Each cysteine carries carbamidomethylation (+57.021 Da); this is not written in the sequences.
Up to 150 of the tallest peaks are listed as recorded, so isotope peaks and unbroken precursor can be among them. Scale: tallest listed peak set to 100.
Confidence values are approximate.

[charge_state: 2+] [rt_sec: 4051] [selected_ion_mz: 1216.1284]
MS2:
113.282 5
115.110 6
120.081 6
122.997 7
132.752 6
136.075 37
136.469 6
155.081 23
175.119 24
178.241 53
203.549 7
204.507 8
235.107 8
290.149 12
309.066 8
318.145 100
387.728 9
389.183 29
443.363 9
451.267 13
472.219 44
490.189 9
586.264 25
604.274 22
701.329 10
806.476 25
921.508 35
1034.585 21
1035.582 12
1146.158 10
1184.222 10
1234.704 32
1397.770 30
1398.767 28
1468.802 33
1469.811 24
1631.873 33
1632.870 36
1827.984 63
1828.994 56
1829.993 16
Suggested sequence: [Delta:H(2)C(2)]-AGYATNPVYAYSLIDIIELYR, probability 90%
Monoisotopic mass: 2430.2471 Da; Error: -2.0 ppm; Share of listed intensity explained: 83%; Bond coverage: 14 of 20; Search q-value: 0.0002
Peaks accounted for: 136.075 immonium Y | 155.081 b2 | 175.119 y1 | 235.107 int(YA) | 290.149 a3 | 318.145 b3 | 389.183 b4 | 451.267 y3 | 472.219 b5-18 | 586.264 b6-18 | 604.274 b6 | 701.329 b7 | 806.476 y6 | 921.508 y7 | 1034.585 y8 | 1035.582 y8 isotope | 1234.704 y10 | 1397.770 y11 | 1398.767 y11 isotope | 1468.802 y12 | 1469.811 y12 isotope | 1631.873 y13 | 1632.870 y13 isotope | 1827.984 y15 | 1828.994 y15 isotope | 1829.993 y15 2nd isotope

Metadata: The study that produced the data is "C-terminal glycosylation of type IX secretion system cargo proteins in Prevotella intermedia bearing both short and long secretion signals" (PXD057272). organism=Prevotella intermedia ATCC 25611 = DSM 20706. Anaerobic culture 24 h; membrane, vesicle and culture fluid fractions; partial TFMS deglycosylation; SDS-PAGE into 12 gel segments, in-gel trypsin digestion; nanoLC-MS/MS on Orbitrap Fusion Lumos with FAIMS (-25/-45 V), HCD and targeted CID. Conditions of this sample: strain: ATCC 25611; medium: brain-heart infusion and tryptic soy broth with hemin, vitamin K and cysteine; time: 24 h growth. enzyme=trypsin. Note that the instrument was Orbitrap Fusion Lumos.